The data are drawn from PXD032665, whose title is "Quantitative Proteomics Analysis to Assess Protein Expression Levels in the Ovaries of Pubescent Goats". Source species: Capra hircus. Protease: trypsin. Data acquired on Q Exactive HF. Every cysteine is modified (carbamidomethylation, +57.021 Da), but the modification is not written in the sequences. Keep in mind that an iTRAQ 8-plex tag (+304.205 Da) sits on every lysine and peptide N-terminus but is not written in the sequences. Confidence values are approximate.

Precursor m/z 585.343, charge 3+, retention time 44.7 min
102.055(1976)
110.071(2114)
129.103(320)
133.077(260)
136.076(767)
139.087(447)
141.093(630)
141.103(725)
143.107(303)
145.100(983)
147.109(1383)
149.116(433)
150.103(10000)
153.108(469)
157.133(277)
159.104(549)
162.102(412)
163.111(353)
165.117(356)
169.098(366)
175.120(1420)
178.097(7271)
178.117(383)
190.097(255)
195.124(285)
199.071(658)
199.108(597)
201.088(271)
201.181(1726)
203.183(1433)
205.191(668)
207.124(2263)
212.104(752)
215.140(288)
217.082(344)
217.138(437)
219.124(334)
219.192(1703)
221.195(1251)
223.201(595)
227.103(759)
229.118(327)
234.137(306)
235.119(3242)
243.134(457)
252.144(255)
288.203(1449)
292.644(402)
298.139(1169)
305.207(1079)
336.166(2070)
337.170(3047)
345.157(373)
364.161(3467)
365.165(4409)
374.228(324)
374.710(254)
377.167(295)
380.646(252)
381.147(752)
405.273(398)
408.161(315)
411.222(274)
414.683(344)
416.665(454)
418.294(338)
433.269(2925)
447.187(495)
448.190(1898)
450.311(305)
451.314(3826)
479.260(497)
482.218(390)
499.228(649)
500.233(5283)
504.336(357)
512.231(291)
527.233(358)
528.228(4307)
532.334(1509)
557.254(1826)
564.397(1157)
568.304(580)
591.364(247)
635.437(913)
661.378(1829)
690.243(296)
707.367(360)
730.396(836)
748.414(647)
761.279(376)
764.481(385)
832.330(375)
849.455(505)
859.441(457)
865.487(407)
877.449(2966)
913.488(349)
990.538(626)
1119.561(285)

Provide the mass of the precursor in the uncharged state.
1753.007 Da, i.e. (m/z − 1.00728) × 3.

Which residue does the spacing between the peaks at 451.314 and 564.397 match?
gap=113.083; residue=leucine or isoleucine (L/I); residue mass=113.084

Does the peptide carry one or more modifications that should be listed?
Nope.

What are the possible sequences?
QVESELEALK
Estimated confidence: 0.99

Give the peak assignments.
451.314: y1
877.449: b5
433.269: b1
102.055: imm. E
661.378: b3
532.334: b2
564.397: y2
635.437: y3
730.396: b4-18
748.414: b4
990.538: b6
849.455: a5
859.441: b5-18
405.273: a1
764.481: y4
504.336: a2
374.228: y4-17(2+)
1119.561: b7

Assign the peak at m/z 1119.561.
m/z 1119.561 is b7: the first 7 residues (QVESELE), charge 1+.

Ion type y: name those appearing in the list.
y1, y2, y3 and y4.

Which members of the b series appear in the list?
b1, b2, b3, b4, b5, b6 and b7.

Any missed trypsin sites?
Count: 0.